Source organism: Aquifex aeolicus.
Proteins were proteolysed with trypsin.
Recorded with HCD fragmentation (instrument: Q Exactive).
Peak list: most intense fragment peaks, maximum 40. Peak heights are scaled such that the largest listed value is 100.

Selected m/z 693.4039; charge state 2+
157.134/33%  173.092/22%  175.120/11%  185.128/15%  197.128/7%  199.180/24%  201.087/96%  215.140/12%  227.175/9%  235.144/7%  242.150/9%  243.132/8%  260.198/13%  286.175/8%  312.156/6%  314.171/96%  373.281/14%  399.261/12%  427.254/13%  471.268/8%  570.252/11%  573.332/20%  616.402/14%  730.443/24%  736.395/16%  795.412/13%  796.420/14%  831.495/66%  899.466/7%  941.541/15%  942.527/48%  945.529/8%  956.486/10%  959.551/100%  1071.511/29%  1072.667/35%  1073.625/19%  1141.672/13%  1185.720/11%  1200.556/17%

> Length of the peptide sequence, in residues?
Residues: 13.

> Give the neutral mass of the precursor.
In daltons, 1384.793, from (m/z − 1.00728) × 2.

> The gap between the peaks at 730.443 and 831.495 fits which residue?
The spacing of 101.052 matches threonine (T), whose residue mass is 101.048.

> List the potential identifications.
AELIQTNSGVLIK
Confidence: confident

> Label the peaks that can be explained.
173.09: a_2
199.18: internal-LI-CO
201.09: b_2
215.14: internal-EL-CO
227.18: internal-LI
242.15: internal-IQ
243.13: internal-EL
260.20: y_2
286.18: a_3
314.17: b_3
373.28: y_3
399.26: a_4
427.25: b_4
616.40: y_6
730.44: y_7
831.50: y_8
941.54: y_9-H2O
942.53: y_9-NH3
959.55: y_9
1185.72: y_11

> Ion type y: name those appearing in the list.
y2, y3, y6, y7, y8, y9 and y11.